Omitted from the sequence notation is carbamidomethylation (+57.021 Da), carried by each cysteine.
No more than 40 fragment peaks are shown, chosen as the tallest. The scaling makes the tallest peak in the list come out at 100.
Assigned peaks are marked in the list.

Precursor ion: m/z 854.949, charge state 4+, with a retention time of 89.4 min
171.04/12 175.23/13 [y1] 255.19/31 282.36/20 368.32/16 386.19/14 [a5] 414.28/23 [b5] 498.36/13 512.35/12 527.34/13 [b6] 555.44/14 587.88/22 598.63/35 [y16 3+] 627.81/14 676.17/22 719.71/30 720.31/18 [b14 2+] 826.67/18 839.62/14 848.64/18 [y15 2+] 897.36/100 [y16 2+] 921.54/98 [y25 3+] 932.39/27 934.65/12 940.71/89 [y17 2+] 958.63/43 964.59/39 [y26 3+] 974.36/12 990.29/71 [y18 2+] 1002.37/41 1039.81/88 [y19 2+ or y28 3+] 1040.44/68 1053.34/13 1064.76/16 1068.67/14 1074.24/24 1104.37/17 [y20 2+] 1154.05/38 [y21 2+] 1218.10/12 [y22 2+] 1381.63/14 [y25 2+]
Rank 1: GGSVLLEPVMKVEVVSPEEYTGSVIGDLNSRR, 0.90
Matched intensity: 58%; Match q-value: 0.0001; Species: Methylorubrum extorquens; Measured neutral mass: 3415.767 Da

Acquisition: Organism: Methylorubrum extorquens PA1. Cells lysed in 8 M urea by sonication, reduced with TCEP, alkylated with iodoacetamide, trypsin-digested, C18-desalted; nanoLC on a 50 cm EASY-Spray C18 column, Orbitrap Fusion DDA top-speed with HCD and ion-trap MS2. Sample details: strain: PA1; material: bacterial cells. Protein cleavage by trypsin. MS/MS on Orbitrap Fusion, fragmentation by HCD. Expect fragment mass errors of up to 0.5 m/z.